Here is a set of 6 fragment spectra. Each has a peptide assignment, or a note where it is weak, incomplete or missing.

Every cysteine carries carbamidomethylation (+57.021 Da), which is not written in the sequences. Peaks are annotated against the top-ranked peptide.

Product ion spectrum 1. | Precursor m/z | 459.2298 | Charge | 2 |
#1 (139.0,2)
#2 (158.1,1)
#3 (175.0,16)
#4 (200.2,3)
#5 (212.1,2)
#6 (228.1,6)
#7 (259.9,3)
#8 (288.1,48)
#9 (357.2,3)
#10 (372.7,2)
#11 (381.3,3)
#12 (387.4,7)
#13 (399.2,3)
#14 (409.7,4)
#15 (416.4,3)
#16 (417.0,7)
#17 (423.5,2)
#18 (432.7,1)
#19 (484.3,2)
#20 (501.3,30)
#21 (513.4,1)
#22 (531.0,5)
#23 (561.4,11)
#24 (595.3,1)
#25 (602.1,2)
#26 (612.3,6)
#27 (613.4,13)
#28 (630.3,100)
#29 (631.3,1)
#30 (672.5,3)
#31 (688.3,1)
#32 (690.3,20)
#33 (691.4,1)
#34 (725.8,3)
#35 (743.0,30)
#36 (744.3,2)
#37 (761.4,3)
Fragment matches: y1 +R 175.0, y3 +VL 387.4, y4 +N 501.3, y5 +E 630.3, y6 +M 761.4, y6^2 381.3, y7^2 +G 409.7, b4 417.0, b5 +N 531.0, b7 +VL 743.0, b4-H2O 399.2, b3 or y2 288.1, y5-NH3 or b6-NH3 613.4, y5 M+1 631.3
Suggested sequence: (+27.99)-AGMENVLR - 90%
PTMs: formylation on the N-terminus
Matched intensity: 77%
Cleavages seen: 6 of 7
Source protein: DNA integrity scanning protein DisA (disA, P37573)
Observed mass: 916.445 Da

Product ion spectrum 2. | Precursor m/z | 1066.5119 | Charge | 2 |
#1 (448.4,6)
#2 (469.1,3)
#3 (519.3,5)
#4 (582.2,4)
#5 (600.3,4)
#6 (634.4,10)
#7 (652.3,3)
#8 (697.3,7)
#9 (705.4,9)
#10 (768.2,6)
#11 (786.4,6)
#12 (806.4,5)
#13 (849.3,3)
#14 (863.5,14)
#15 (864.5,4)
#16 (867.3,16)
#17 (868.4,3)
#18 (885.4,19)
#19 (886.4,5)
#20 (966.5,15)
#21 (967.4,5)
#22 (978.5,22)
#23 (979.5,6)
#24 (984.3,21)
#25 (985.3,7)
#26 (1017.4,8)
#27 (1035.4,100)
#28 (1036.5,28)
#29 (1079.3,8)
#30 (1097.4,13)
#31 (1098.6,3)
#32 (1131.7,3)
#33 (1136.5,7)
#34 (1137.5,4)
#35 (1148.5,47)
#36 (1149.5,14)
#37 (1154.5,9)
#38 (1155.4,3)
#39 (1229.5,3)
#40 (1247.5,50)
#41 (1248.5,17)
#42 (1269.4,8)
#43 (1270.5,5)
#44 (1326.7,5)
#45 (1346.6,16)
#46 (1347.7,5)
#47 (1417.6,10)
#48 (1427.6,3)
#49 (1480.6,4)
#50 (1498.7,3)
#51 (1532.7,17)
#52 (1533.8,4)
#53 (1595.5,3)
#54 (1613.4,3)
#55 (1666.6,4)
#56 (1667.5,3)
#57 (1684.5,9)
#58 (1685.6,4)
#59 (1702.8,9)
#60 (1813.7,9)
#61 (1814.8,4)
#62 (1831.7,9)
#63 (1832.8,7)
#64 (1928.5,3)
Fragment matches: y5 519.3, y6 +D 634.4, y7 +A 705.4, y8 +T 806.4, y9 +G 863.5, y10 +D 978.5, y11 +G 1035.4, y12 +L 1148.5, y13 +V 1247.5, y14 +V 1346.6, y15 +A 1417.6, y16 +D 1532.7, y18 +GL 1702.8, b7 600.3, b9 +DA 786.4, b10 +V 885.4, b11 +V 984.3, b12 +L 1097.4, b13 +G 1154.5, b14 +D 1269.4, b15 +G 1326.7, b16 +T 1427.6, b17 +A 1498.7, b19 +DA 1684.5, b20 +F 1831.7, y11-H2O 1017.4, y13-H2O 1229.5, b6-H2O 469.1, b7-H2O 582.2, b8-H2O 697.3, b9-H2O 768.2, b10-H2O 867.3, b11-H2O 966.5, b13-H2O 1136.5, b17-H2O 1480.6, b19-H2O 1666.6, b20-H2O 1813.7, y9 M+1 864.5, b10-H2O M+1 868.4, b10 M+1 886.4, b11-H2O M+1 967.4, y10 M+1 979.5, b11 M+1 985.3, y11 M+1 1036.5, b12 M+1 1098.6, b13-H2O M+1 1137.5, y12 M+1 1149.5, b13 M+1 1155.4, y13 M+1 1248.5, b14 M+1 1270.5, y14 M+1 1347.7, y16 M+1 1533.8, b19-H2O M+1 1667.5, b19 M+1 1685.6, b20-H2O M+1 1814.8, b20 M+1 1832.8
Suggested sequence: TADAAGLDAVVLGDGTADAFN(-17.03)GK - 70%
Observed mass: 2131.009 Da

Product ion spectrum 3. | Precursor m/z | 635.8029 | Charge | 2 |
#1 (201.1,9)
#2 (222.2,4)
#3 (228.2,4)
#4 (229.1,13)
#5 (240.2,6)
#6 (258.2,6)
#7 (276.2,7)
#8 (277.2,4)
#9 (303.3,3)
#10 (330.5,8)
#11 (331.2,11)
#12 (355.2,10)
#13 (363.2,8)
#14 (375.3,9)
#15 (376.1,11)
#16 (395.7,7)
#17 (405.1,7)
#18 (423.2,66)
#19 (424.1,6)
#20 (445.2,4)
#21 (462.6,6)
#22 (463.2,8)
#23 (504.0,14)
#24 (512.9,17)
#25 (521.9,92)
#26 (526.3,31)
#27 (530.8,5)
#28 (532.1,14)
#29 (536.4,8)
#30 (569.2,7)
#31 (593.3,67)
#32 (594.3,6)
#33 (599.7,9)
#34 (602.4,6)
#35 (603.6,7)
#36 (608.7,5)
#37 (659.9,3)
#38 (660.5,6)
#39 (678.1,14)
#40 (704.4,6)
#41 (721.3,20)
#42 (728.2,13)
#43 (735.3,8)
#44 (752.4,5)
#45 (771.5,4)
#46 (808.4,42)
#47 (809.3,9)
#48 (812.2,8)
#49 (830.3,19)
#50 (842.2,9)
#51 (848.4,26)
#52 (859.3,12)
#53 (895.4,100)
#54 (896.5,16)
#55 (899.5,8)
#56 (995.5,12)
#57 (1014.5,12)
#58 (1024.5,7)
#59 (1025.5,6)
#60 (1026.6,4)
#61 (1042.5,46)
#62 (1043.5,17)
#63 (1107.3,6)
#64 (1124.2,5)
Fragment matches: y2 +EK 276.2, y3 +M(+15.99) 423.2, y4 +I 536.4, y5 +G 593.3, y6 +Q 721.3, y7 +S 808.4, y8 +S 895.4, y9 +F 1042.5, y9^2 521.9, b2 +N(+0.98)L 229.1, b3 +F 376.1, b4 +S 463.2, b7 +SQG 735.3, b8 +I 848.4, b9 +M(+15.99) 995.5, y2-H2O 258.2, y9-H2O 1024.5, y9-H2O^2 512.9, b4-H2O 445.2, b8-H2O 830.3, a2 201.1, y3 M+1 424.1, y5 M+1 594.3, y7 M+1 809.3, y8 M+1 896.5, y9 M+1 1043.5
Suggested sequence: N(+0.98)LFSSQGIM(+15.99)EK - 98%
PTMs: deamidation on N1 and oxidation on M9
Matched intensity: 67%
Cleavages seen: 8 of 10
Source protein: Small ribosomal subunit protein bS16 (rpsP, P21474)
Observed mass: 1269.591 Da

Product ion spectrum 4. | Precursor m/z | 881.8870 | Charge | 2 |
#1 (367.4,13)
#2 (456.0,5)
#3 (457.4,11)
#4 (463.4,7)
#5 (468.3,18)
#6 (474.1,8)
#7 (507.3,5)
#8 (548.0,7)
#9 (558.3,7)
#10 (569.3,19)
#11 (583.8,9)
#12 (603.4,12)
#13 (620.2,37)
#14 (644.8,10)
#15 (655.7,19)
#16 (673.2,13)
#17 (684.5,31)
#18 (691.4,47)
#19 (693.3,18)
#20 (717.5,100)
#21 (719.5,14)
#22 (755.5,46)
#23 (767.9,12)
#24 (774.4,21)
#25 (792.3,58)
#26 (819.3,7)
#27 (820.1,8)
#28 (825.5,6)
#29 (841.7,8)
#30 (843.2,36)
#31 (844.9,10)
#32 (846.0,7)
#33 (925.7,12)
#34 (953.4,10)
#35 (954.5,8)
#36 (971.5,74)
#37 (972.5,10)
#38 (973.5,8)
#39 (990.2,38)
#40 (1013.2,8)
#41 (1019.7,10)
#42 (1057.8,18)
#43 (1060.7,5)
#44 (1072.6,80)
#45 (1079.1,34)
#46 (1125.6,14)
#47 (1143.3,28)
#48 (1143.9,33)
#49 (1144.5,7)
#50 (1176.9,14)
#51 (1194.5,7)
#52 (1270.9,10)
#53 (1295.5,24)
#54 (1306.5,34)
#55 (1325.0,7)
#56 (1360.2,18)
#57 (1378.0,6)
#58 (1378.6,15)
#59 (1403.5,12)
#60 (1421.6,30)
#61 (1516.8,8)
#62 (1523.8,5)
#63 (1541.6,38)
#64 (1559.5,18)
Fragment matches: y3 +YGK 367.4, y4 +T 468.3, y5 +T 569.3, y6 +D 684.5, y7 +A 755.5, y9 +SE 971.5, y10 +T 1072.6, y11 +A 1143.9, y12 +Y 1306.5, y13 +D 1421.6, y14^2 +I 767.9, y15^2 +D 825.5, b4 457.4, b5 +Y 620.2, b6 +A 691.4, b7 +T 792.3, b11 1194.5, b12 +T 1295.5, b14 +TY 1559.5, y9-H2O 953.4, y11-H2O 1125.6, y12-H2O^2 644.8, y14-H2O 1516.8, b6-H2O 673.2, b7-H2O 774.4, b13-H2O 1378.6, b14-H2O 1541.6, y9 M+1 972.5
Suggested sequence: (+42.01)-ADIDYATSEADTTYGK - 85%
PTMs: acetylation on the N-terminus
Matched intensity: 58%
Cleavages seen: 13 of 15
Source protein: Small ribosomal subunit protein uS3 (rpsC, P21465)
Observed mass: 1761.759 Da

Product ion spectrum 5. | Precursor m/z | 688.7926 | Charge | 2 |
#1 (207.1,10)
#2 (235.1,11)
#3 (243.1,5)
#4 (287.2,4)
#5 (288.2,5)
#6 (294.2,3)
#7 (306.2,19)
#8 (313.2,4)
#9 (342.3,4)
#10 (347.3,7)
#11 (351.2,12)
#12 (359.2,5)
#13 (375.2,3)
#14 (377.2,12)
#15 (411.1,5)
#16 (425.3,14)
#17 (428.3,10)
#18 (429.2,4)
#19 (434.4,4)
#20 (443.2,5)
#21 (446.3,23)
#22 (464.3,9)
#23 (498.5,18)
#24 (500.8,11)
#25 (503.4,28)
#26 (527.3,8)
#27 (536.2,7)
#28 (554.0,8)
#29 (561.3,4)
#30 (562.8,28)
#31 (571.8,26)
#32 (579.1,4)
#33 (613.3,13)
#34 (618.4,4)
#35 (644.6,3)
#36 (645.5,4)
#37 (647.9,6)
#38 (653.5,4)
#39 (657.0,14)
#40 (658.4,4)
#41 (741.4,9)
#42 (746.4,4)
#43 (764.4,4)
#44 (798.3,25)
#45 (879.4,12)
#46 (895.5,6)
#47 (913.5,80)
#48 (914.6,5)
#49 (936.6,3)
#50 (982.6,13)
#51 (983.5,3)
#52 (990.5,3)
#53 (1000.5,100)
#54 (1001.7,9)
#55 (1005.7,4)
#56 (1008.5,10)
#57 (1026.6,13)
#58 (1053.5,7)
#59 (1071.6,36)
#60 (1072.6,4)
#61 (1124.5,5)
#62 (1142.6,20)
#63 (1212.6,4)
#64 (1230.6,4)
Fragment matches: y2 +M(+15.99)K 294.2, y3 +G 351.2, y4 +F 498.5, y5 +D 613.3, y6 +Q 741.4, y7 +G 798.3, y8 +N(+0.98) 913.5, y9 +S 1000.5, y9^2 500.8, y10 +A 1071.6, y10^2 536.2, y11 +A 1142.6, y11^2 571.8, y12^2 +F 645.5, b2 +SF 235.1, b3 +A 306.2, b4 +A 377.2, b5 +S 464.3, b8 +N(+0.98)GQ 764.4, b9 +D 879.4, b10 +F 1026.6, b12 +GM(+15.99) 1230.6, y8-H2O 895.5, y9-H2O 982.6, y10-H2O 1053.5, y11-H2O 1124.5, y11-H2O^2 562.8, b3-H2O 288.2, b4-H2O 359.2, b5-H2O 446.3, b6-H2O 561.3, b7-H2O 618.4, b8-H2O 746.4, b10-H2O 1008.5, b12-H2O 1212.6, a2 207.1, y8 M+1 914.6, y9 M+1 1001.7, y10 M+1 1072.6
Suggested sequence: SFAASN(+0.98)GQDFGM(+15.99)K - 99%
PTMs: deamidation on N6 and oxidation on M12
Matched intensity: 79%
Cleavages seen: 12 of 12
Source protein: DNA topoisomerase 4 subunit A (parC, Q45066)
Observed mass: 1375.571 Da

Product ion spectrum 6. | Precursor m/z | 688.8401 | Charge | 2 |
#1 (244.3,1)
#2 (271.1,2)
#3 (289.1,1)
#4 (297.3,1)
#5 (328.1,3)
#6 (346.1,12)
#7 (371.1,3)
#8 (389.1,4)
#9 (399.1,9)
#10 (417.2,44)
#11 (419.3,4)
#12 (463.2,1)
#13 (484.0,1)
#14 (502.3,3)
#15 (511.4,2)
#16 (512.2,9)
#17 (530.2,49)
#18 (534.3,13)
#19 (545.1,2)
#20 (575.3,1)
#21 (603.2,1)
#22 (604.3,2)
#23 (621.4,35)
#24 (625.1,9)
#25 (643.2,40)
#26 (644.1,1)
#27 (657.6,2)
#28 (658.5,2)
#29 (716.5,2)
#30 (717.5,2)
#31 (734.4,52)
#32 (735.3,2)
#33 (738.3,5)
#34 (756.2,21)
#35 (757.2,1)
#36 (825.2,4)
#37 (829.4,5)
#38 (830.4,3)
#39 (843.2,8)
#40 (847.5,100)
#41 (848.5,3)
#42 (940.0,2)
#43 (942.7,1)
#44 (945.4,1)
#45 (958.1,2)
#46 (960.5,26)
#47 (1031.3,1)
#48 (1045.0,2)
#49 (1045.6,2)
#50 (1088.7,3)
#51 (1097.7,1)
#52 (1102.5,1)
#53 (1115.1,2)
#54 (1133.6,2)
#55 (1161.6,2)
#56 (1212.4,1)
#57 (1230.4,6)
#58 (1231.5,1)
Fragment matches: y4 419.3, y5 +D 534.3, y6 +S 621.4, y7 +L 734.4, y8 +I 847.5, y9 +I 960.5, y11 +GA 1088.7, b3 +(+26.02)-M(+15.99)DG 346.1, b4 +A 417.2, b5 +I 530.2, b6 +I 643.2, b7 +L 756.2, b12 1230.4, y7-H2O 716.5, y8-H2O 829.4, b3-H2O 328.1, b4-H2O 399.1, b5-H2O 512.2, b6-H2O 625.1, b7-H2O 738.3, b8-H2O 825.2, a4 389.1, a5 502.3, b6 M+1 644.1, y7 M+1 735.3, b7 M+1 757.2, y8 M+1 848.5, b12 M+1 1231.5
Suggested sequence: (+26.02)-M(+15.99)DGAIILSDSGQK - 90%
PTMs: an acetaldehyde adduct on the N-terminus and oxidation on M1
Matched intensity: 89%
Cleavages seen: 9 of 12
Source protein: DNA integrity scanning protein DisA (disA, P37573)
Observed mass: 1375.666 Da

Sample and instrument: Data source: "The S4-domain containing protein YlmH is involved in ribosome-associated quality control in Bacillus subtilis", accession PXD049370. The sample comes from Bacillus subtilis subsp. subtilis str. 168. The protein sample was treated with trypsin for digestion. Measurements were performed with Q Exactive Plus as the instrument. Fragment m/z values are accurate only to about 0.5.